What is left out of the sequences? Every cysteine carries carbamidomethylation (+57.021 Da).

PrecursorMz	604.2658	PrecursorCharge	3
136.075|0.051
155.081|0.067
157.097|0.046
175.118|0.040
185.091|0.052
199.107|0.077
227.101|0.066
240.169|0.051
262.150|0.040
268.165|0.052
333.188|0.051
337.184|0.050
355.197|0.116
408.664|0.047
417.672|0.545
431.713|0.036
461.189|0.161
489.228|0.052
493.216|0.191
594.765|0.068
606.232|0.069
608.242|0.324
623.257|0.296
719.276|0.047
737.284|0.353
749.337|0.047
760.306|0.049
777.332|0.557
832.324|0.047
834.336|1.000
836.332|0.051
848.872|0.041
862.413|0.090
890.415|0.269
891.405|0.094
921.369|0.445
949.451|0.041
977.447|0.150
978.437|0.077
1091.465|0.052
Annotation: 175.118 y1+, 262.150 y2+, 333.188 y3+, 493.216 y4+, 608.242 y5+, 737.284 y6+, 834.336 y7+, 417.672 y7++, 921.369 y8+, 461.189 y8++, 1091.465 y10+, 594.765 y11++, 623.257 b5+, 777.332 b7+, 890.415 b8+, 977.447 b9+, 489.228 b9++, 719.276 y6-H2O+, 408.664 y7-H2O++, 606.232 b5-NH3+, 760.306 b7-NH3+, 749.337 a7+, 949.451 a9+, 155.081 internal PG, 157.097 internal SP-CO, 185.091 internal SP, 199.107 internal PE-CO, 227.101 internal PE, 268.165 internal PGI, 355.197 internal PGIS, 136.075 Imm-Y
Call: KNCGYPGISPEDCASR (0.99)
Modified residues: only the fixed ones | Formula: C73H115N23O27S2 | Calculated mass: 1809.7774 Da | Share of listed intensity explained: 91% | Protein match: Trefoil factor 2 (Tff2, Q03404) | Protein positions: 89-104 | Precursor neutral mass: 1809.776 Da | Residues whose order the peaks leave open: K1-Y5

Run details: Conditions of this sample: strain: C57BL/6J; material: feces; treatment: 20% casein protein diet. Proteins were subjected to digestion with trypsin. Acquisition: HCD on Q Exactive HF.